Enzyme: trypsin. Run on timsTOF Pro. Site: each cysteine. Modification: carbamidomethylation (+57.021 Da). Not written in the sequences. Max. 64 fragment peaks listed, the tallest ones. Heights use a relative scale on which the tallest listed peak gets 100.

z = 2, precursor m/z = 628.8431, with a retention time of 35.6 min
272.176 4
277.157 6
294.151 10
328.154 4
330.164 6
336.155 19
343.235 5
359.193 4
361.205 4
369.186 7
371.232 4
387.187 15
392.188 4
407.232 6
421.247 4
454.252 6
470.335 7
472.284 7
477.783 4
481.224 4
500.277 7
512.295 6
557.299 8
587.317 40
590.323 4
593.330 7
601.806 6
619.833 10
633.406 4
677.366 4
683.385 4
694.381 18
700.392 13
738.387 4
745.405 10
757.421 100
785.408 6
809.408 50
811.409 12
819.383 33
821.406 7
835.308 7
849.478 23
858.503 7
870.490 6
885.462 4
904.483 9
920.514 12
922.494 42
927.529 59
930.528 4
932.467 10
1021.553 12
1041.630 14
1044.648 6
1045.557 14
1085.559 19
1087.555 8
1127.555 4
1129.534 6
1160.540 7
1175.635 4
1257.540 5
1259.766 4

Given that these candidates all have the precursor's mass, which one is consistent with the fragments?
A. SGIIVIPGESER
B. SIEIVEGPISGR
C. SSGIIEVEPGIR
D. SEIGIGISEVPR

Answer: D
Looking at matched b and y ions, we get 2 for A, 2 for B, 0 for C and 10 for D.

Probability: 0.99
Annotated peaks: 757.421: b8+, 927.529: y9+, 587.317: y5+, 387.187: b4+, 700.392: y6+, 619.833: precursor-H2O++, 557.299: b6+, 500.277: b5+, 870.490: y8+, 330.164: b3+, 512.295: y10-NH3++, 371.232: int. IGIS, 359.193: a4+, 272.176: y2+, 683.385: y6-NH3+
Likely interfering peptide: TAYIDTSVLM[+15.9949]K/2 at m/z 629.32, with 294.151: y2+, 336.155: b3+, 407.232: y3+, 694.381: y6+, 809.408: y7+, 922.494: y8+, 1085.559: y9+